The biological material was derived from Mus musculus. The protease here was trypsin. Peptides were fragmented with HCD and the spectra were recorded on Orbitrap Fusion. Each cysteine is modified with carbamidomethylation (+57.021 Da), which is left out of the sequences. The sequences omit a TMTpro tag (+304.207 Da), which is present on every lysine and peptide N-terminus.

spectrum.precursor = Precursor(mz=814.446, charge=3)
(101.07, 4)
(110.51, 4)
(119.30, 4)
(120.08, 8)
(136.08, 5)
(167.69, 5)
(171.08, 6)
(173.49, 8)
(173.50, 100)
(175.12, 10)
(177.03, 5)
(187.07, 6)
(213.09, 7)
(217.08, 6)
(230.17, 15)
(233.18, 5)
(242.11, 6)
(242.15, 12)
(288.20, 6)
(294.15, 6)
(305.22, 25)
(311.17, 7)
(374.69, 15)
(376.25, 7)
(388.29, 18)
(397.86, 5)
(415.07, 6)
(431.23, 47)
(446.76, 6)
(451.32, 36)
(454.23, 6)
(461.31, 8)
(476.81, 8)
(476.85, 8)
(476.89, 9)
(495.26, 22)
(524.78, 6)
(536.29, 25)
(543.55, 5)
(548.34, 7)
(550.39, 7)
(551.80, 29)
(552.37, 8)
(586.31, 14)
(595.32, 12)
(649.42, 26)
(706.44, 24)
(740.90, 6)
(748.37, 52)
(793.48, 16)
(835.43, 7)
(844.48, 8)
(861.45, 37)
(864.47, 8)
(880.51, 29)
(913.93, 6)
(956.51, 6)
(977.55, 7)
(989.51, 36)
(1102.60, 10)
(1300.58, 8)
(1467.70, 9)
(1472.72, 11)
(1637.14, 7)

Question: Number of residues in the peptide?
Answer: 18 residues.

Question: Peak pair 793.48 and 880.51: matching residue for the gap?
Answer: Observed 87.03, residue mass 87.03, matched to serine (S).

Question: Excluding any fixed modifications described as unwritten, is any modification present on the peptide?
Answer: Negative.

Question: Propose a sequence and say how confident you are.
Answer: ACPDLQLSATSISSGPTK, confident, 99%

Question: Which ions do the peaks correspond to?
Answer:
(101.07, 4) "Q immonium"
(110.51, 4) "n/a"
(119.30, 4) "n/a"
(120.08, 8) "n/a"
(136.08, 5) "n/a"
(167.69, 5) "n/a"
(171.08, 6) "n/a"
(173.49, 8) "n/a"
(173.50, 100) "n/a"
(175.12, 10) "n/a"
(177.03, 5) "n/a"
(187.07, 6) "n/a"
(213.09, 7) "n/a"
(217.08, 6) "n/a"
(230.17, 15) "n/a"
(233.18, 5) "n/a"
(242.11, 6) "int. SGP"
(242.15, 12) "n/a"
(288.20, 6) "n/a"
(294.15, 6) "n/a"
(305.22, 25) "whole tag"
(311.17, 7) "n/a"
(374.69, 15) "n/a"
(376.25, 7) "b1"
(388.29, 18) "n/a"
(397.86, 5) "n/a"
(415.07, 6) "n/a"
(431.23, 47) "n/a"
(446.76, 6) "n/a"
(451.32, 36) "y1"
(454.23, 6) "int. PDLQ"
(461.31, 8) "n/a"
(476.81, 8) "n/a"
(476.85, 8) "n/a"
(476.89, 9) "n/a"
(495.26, 22) "n/a"
(524.78, 6) "n/a"
(536.29, 25) "b2"
(543.55, 5) "n/a"
(548.34, 7) "n/a"
(550.39, 7) "n/a"
(551.80, 29) "n/a"
(552.37, 8) "y2"
(586.31, 14) "n/a"
(595.32, 12) "n/a"
(649.42, 26) "y3"
(706.44, 24) "y4"
(740.90, 6) "n/a"
(748.37, 52) "b4"
(793.48, 16) "y5"
(835.43, 7) "n/a"
(844.48, 8) "n/a"
(861.45, 37) "b5"
(864.47, 8) "n/a"
(880.51, 29) "y6"
(913.93, 6) "n/a"
(956.51, 6) "n/a"
(977.55, 7) "n/a"
(989.51, 36) "b6"
(1102.60, 10) "b7"
(1300.58, 8) "n/a"
(1467.70, 9) "n/a"
(1472.72, 11) "n/a"
(1637.14, 7) "n/a"

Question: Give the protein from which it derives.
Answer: Pericentriolar material 1 protein (Pcm1, Q9R0L6), residues 767 to 784.

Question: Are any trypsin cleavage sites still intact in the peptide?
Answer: The peptide contains none.

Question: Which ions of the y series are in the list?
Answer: y1, y2, y3, y4, y5 and y6.

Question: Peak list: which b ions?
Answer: b1, b2, b4, b5, b6 and b7.